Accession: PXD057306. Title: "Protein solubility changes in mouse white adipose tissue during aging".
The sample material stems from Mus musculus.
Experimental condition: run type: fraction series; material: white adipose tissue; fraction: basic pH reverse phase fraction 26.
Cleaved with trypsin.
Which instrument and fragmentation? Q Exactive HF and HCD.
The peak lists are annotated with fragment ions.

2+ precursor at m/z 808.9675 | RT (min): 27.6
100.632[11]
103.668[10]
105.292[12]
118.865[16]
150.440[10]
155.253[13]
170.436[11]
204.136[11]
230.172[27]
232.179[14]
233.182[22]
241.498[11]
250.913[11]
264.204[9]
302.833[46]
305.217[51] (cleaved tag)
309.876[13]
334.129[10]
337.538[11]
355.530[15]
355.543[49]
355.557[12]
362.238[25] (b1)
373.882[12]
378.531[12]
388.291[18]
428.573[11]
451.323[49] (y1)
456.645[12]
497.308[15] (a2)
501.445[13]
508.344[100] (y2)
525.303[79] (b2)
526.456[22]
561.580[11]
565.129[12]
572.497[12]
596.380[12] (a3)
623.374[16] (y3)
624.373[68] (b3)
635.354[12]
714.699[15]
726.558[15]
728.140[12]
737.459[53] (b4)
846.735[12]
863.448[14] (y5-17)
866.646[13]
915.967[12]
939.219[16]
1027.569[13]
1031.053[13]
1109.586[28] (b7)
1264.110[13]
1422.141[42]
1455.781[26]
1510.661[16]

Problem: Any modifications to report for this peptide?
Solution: Yes - a TMTpro tag on the N-terminus and a TMTpro tag on K9.

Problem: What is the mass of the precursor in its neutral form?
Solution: Mass (neutral) 1615.920 Da, computed as (m/z − 1.00728) × 2.

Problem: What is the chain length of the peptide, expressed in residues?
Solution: 9 amino acid residues.

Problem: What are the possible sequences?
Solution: [TMTpro]-GYVLQEDGK[TMTpro] (0.99)

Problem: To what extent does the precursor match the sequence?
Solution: Against the calculated m/z of 808.9606, the error is +8.5 ppm.

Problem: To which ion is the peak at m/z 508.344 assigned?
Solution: m/z 508.344: y2, the last 2 residues (GK), charge 1+.